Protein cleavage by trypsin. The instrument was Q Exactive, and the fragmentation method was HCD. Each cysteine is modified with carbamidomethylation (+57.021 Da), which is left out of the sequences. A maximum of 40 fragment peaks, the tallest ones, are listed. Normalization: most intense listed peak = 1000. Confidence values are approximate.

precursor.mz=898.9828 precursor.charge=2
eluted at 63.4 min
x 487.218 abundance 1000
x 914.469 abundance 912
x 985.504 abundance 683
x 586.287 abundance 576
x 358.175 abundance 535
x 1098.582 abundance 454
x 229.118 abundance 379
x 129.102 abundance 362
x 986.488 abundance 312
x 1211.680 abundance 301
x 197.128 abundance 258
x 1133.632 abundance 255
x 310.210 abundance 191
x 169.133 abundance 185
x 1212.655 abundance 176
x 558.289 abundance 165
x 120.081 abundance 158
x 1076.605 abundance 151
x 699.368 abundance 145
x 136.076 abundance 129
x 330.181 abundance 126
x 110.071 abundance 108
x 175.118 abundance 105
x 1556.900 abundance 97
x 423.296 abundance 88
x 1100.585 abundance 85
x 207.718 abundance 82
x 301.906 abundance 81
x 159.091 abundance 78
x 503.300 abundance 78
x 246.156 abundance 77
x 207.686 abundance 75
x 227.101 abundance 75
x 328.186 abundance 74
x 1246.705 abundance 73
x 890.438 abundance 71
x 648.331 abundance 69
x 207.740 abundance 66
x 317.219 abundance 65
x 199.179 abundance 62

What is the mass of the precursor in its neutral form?
By the relation M = (m/z − 1.00728) × 2, M is 1795.951 Da.

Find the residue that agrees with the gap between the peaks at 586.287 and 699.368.
The separation is 113.081, consistent with leucine or isoleucine (L/I) at residue mass 113.084.

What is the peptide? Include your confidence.
(pyro)-QFVEVIIAPNVTQEAR
Probability: 99%

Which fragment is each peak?
487.218 b4, 914.469 y8, 985.504 y9, 586.287 b5, 358.175 b3, 1098.582 y10, 229.118 VE internal, 1211.680 y11, 558.289 a5, 120.081 imm(F), 699.368 b6, 330.181 a3, 175.118 y1, 246.156 y2, 328.186 VEV internal

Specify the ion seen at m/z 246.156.
m/z 246.156 corresponds to y2, i.e. the last 2 residues (AR), charge 1+.

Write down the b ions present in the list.
b3, b4, b5 and b6.